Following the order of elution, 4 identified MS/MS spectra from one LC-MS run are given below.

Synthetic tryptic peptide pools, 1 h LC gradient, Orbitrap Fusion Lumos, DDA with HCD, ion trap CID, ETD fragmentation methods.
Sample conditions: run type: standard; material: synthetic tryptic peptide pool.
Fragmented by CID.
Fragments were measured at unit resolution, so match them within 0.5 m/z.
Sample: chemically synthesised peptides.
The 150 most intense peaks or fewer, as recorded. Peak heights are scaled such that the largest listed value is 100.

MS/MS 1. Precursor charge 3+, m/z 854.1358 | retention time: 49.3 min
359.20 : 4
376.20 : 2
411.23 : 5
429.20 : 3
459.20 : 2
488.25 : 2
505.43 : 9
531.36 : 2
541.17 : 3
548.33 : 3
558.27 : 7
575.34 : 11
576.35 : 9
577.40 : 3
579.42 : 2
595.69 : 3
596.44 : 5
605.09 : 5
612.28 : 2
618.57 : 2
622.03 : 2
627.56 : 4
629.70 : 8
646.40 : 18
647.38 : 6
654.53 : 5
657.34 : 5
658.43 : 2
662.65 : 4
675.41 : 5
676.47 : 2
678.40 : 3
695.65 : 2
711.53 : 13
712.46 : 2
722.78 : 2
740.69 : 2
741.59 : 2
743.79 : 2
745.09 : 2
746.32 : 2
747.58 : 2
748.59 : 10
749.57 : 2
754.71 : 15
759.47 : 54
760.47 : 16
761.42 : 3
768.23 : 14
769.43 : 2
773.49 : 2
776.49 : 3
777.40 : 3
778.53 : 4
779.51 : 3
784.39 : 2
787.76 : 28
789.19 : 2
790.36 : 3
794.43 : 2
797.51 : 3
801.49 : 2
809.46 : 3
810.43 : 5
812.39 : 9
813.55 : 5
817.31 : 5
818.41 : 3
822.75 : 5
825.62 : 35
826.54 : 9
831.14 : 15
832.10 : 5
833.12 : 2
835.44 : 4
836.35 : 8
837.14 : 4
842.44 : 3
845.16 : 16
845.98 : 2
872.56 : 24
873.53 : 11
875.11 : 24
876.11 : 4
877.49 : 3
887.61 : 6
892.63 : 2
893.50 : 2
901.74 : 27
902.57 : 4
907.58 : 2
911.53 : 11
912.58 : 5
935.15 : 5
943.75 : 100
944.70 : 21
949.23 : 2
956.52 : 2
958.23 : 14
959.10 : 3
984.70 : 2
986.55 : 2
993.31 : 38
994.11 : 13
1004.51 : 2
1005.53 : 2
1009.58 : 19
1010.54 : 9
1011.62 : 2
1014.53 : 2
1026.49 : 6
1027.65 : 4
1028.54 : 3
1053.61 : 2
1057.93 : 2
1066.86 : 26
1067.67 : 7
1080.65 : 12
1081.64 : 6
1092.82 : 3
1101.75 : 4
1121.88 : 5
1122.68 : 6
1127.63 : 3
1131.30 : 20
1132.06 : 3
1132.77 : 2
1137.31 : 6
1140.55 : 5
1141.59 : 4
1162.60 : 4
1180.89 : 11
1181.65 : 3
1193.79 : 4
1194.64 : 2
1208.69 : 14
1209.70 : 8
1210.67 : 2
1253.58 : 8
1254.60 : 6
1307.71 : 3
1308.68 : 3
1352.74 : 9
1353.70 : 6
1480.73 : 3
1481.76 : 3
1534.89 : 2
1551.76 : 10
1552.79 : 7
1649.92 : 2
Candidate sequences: {"SLVEFVHVDNLVQAHILASEALR": "99%"}
Ion assignments: 943.75 (y17(2+)); 759.47 (y7); 993.31 (y18(2+)); 825.62 (y15(2+)); 787.76 (y21(3+)); 901.74 (b16(2+)); 1066.86 (y19(2+)); 872.56 (y8); 875.11 (y16(2+)); 1131.30 (y20(2+)); 1009.58 (y9); 646.40 (y6); 760.47 (y7 M+1); 845.16 (b15(2+)); 754.71 (y20(3+)); 1208.69 (y11); 958.23 (b17(2+)); 768.23 (y14(2+)); 1080.65 (y10); 1180.89 (y21(2+)); 911.53 (b8); 873.53 (y8 M+1); 575.34 (y5); 1551.76 (b14); 812.39 (b7); 1352.74 (b12); 1010.54 (y9 M+1); 505.43 (y9(2+)); 629.70 (y17(3+)); 1253.58 (b11); 1209.70 (y11 M+1); 1552.79 (b14 M+1); 1353.70 (b12 M+1); 1254.60 (b11 M+1); 1081.64 (y10 M+1); 1026.49 (b9); 912.58 (b8 M+1); 654.53 (y12(2+)); 411.23 (b4-H2O); 1140.55 (b10); 813.55 (b7 M+1); 675.41 (b6); 1027.65 (b9 M+1); 359.20 (y3); 1141.59 (b10 M+1); 1307.71 (y12); 1480.73 (b13); 429.20 (b4); 776.49 (b14(2+)); 1481.76 (b13 M+1); 1308.68 (y12 M+1); 676.47 (b6 M+1); 1534.89 (y14); 794.43 (b7-H2O); 1649.92 (y15)

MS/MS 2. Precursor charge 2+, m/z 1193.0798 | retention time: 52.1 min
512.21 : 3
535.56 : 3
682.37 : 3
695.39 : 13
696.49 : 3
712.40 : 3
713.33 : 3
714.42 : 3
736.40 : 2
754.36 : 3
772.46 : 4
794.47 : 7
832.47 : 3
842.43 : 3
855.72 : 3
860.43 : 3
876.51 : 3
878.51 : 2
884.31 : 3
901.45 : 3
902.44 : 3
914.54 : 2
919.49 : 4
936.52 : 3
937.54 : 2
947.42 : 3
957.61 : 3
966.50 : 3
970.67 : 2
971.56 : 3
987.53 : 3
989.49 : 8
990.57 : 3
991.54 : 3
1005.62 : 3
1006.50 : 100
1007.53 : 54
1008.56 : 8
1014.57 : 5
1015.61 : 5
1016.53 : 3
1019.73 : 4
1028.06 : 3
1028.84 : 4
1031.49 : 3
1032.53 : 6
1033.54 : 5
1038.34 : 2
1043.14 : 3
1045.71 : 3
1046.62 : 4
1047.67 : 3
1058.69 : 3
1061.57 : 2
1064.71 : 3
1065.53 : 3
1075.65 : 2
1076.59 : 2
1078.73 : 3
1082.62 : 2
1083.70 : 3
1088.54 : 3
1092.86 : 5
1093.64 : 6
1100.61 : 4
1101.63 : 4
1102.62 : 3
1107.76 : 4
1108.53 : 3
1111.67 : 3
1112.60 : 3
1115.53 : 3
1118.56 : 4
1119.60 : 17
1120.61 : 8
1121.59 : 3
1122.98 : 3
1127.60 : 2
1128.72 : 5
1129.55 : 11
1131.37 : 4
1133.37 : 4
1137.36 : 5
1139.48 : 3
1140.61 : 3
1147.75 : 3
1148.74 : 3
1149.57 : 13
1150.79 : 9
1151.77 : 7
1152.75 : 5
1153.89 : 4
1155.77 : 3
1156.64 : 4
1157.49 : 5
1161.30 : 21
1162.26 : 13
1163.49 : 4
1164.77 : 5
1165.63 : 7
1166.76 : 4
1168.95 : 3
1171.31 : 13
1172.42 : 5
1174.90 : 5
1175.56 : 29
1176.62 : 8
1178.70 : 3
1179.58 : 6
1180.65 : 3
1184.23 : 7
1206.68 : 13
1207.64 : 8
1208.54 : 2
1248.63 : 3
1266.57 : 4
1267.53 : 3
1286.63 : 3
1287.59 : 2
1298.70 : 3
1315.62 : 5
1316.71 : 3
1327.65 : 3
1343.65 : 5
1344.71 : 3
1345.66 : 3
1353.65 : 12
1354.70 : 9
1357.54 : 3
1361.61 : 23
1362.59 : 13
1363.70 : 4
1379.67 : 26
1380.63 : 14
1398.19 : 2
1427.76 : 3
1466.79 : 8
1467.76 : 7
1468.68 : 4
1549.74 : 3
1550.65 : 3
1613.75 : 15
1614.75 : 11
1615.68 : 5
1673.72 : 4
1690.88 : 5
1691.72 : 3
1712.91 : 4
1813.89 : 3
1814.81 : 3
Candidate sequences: {"SLQQDTVM[Oxidation]LM[Oxidation]SLPDVC[Carbamidomethyl]QLFK": "99%"}
Ion assignments: 1006.50 (y8); 1007.53 (y8 M+1); 1379.67 (b12); 1361.61 (b12-H2O); 1119.60 (y9); 1613.75 (y13); 1380.63 (b12 M+1); 1206.68 (y10); 1149.57 (y19(2+)); 695.39 (y5); 1353.65 (y11); 1614.75 (y13 M+1); 1354.70 (y11 M+1); 1207.64 (y10 M+1); 1120.61 (y9 M+1); 989.49 (y8-NH3); 1466.79 (y12); 1467.76 (y12 M+1); 794.47 (y6); 1179.58 (b10); 1032.53 (b9); 1690.88 (b15); 1014.57 (b9-H2O); 1266.57 (b11); 772.46 (b7); 1101.63 (y9-H2O); 1712.91 (y14); 919.49 (b8); 754.36 (b7-H2O); 1180.65 (b10 M+1); 1248.63 (b11-H2O); 1814.81 (y15 M+1); 1691.72 (b15 M+1); 990.57 (y8-NH3 M+1); 696.49 (y5 M+1); 1813.89 (y15); 902.44 (b8-NH3); 1267.53 (b11 M+1); 901.45 (b8-H2O)

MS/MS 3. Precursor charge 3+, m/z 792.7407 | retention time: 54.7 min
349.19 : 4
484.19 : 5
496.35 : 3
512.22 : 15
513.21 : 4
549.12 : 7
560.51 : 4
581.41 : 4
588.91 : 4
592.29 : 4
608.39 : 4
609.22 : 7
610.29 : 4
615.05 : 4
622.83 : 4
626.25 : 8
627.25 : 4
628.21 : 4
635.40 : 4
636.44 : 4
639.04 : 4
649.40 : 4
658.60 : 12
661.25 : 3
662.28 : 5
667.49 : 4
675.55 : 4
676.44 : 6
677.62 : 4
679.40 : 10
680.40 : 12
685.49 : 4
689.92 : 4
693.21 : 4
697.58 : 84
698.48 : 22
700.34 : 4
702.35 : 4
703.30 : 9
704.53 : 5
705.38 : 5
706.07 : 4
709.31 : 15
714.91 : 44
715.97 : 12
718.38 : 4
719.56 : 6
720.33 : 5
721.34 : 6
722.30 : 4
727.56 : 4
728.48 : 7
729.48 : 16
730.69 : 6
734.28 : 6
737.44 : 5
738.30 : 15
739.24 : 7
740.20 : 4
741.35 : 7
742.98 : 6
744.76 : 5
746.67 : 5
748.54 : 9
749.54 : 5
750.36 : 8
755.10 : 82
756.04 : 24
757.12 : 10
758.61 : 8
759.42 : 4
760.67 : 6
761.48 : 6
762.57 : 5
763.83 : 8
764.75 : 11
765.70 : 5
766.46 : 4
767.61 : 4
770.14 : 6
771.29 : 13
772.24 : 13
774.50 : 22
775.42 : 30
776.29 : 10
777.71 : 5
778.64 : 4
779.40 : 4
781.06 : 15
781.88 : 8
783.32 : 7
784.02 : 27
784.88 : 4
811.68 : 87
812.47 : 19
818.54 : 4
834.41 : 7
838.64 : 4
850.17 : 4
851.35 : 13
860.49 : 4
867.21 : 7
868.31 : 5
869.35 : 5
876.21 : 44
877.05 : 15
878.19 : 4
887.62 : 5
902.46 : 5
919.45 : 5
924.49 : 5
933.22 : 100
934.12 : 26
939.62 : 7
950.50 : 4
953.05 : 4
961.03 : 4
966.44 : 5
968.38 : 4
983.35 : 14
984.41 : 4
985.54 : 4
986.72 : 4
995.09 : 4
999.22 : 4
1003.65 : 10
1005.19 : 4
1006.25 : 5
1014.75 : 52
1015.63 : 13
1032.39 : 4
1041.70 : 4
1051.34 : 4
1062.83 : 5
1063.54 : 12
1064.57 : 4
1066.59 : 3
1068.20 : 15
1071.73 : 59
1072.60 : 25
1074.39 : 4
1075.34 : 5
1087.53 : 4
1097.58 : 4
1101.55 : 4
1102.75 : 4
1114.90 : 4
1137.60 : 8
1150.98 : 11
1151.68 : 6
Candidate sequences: {"SFNYNEIDPSLGHMIVTLVAR": "99%"}
Ion assignments: 933.22 (y17(2+)); 811.68 (y15(2+)); 697.58 (y13(2+)); 755.10 (y14(2+)); 1071.73 (y19(2+)); 1014.75 (y18(2+)); 714.91 (y19(3+)); 876.21 (y16(2+)); 512.22 (b4); 738.30 (b6-NH3 or b13(2+)); 983.35 (b8); 771.29 (y7); 658.60 (y6); 626.25 (b5); 902.46 (y8); 984.41 (b8 M+1); 349.19 (b3); 627.25 (b5 M+1); 513.21 (b4 M+1)

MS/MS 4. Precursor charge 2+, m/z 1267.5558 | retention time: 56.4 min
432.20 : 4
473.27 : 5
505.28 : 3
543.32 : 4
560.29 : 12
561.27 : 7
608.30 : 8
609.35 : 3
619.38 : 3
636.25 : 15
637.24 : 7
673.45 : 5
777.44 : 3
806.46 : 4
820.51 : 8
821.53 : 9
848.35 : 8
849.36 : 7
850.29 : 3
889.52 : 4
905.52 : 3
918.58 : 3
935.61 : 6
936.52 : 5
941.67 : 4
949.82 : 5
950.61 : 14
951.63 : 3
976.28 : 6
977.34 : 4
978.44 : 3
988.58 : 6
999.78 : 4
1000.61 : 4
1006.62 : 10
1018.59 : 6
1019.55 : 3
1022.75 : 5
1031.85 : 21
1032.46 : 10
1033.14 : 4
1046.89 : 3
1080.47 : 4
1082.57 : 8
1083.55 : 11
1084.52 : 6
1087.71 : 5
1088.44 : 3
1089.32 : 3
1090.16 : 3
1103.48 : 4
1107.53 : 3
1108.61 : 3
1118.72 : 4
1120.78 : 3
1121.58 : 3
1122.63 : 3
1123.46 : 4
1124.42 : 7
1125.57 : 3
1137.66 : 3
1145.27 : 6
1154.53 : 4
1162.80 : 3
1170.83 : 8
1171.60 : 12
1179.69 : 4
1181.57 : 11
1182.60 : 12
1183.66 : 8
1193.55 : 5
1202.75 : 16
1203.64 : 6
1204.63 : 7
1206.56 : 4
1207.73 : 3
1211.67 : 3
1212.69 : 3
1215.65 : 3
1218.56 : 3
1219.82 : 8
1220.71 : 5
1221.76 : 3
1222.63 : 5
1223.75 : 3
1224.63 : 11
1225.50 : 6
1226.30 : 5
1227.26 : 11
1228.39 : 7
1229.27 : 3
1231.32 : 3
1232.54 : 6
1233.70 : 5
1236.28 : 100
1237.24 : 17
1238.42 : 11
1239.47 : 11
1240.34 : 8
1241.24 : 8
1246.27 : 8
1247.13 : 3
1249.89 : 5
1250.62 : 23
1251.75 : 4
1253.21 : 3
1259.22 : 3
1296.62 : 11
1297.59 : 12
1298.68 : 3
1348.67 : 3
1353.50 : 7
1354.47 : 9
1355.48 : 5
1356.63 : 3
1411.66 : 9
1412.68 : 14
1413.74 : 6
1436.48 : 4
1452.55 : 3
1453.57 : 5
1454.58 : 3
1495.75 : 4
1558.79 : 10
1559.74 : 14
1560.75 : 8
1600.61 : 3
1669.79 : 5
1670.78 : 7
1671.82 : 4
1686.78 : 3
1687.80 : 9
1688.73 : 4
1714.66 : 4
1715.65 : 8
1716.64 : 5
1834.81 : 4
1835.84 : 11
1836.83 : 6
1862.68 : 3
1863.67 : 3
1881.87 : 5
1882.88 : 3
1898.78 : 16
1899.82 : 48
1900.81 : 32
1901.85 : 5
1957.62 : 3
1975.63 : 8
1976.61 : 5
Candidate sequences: {"MPEDYPDQFDDVM[Oxidation]DFIQATIK": "99%"}
Ion assignments: 1898.78 (y16); 636.25 (b5); 560.29 (y5); 1296.62 (y11); 1181.57 (y10); 1558.79 (y13); 1411.66 (y12); 1082.57 (y9); 820.51 (y7); 848.35 (b7); 637.24 (b5 M+1); 1353.50 (b11); 935.61 (y8); 976.28 (b8); 673.45 (y6); 1669.79 (y14-NH3); 473.27 (b4); 1714.66 (b14); 543.32 (y5-NH3); 1123.46 (b9); 977.34 (b8 M+1); 432.20 (y4); 1686.78 (y14); 1452.55 (b12); 1957.62 (b16-NH3)